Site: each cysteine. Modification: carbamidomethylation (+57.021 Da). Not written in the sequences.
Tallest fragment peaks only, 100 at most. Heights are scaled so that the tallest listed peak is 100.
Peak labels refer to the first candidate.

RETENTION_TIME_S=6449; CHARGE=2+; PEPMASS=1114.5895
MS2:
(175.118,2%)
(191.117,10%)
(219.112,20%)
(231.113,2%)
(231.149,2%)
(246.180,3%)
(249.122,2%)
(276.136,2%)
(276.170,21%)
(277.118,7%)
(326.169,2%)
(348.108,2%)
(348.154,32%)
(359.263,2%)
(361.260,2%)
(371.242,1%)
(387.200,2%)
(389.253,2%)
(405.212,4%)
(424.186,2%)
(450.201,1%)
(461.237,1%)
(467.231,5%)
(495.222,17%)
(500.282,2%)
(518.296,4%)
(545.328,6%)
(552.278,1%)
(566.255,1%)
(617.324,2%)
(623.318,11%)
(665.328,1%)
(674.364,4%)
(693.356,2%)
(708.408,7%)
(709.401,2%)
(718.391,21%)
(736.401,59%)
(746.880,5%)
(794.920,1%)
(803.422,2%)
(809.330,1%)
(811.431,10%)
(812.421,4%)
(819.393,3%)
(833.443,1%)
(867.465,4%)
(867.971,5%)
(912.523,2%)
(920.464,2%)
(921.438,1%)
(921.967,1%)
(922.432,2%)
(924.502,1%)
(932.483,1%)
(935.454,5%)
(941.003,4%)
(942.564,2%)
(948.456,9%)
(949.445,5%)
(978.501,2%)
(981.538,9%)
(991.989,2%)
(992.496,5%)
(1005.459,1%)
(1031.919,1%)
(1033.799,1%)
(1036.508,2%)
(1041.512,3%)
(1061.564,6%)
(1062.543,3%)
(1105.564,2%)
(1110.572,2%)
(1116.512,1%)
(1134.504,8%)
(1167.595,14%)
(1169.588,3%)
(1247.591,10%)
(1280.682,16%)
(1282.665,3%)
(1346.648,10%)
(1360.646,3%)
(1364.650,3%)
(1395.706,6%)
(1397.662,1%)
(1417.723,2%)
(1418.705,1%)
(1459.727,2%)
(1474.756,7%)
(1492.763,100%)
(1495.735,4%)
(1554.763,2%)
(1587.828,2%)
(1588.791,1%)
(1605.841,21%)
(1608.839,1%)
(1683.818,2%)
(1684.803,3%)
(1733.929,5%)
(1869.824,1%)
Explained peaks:
m/z 246.18: y2 +VK
m/z 359.26: y3 +I
m/z 545.33: y5 +GE
m/z 674.36: y6 +E
m/z 811.43: y7 +H
m/z 924.50: y8 +I
m/z 981.54: y9 +G
m/z 1110.57: y10 +E
m/z 1167.60: y11 +G
m/z 1280.68: y12 +I
m/z 1395.71: y13 +D
m/z 1492.76: y14 +P
m/z 746.88: y14++
m/z 1605.84: y15 +L
m/z 803.42: y15++
m/z 1733.93: y16 +K
m/z 867.47: y16++
m/z 941.00: y17++ +F
m/z 219.11: b2 +AF
m/z 348.15: b3 +E
m/z 495.22: b4 +F
m/z 623.32: b5 +K
m/z 736.40: b6 +L
m/z 833.44: b7 +P
m/z 1061.56: b9 +DI
m/z 1417.72: b13
m/z 1683.82: b15 +HE
m/z 935.45: b17++ +GE
m/z 991.99: b18++ +I
m/z 1041.51: b19++ +V
m/z 1474.76: y14-H2O
m/z 1587.83: y15-H2O
m/z 1588.79: y15-NH3
m/z 794.92: y15-NH3++
m/z 932.48: y17-NH3++
m/z 718.39: b6-H2O
m/z 191.12: a2
m/z 708.41: a6
m/z 1105.56: precursor-H2O++
m/z 249.12: internal FE-CO
m/z 276.17: internal FK
m/z 277.12: internal FE
m/z 326.17: internal LPD
m/z 387.20: internal EFK-H2O
m/z 389.25: internal FKL
m/z 405.21: internal EFK
m/z 424.19: internal FEF
m/z 518.30: internal EFKL
m/z 552.28: internal FEFK
m/z 867.97: y16++ 13C
Best match: AFEFKLPDIGEGIHEGEIVK (almost certain)
PTMs: none; Backbone bonds with an ion: 17 of 19; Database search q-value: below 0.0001; Protein match: Dihydrolipoamide acetyltransferase component of pyruvate dehydrogenase complex (BATR1942_05070, A0ABM5LW19); Location: 2-21; Measured neutral mass: 2227.164 Da; Residues the ladder does not order: A1-F2, G16-E17

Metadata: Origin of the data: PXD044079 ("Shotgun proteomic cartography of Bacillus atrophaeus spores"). Species: Bacillus atrophaeus ATCC 9372. Experimental condition: strain: ATCC 9372; material: spores; extract: SDS-PAGE single band, trypsin digest. Protein digestion was performed with trypsin. The spectra were recorded on Q Exactive HF.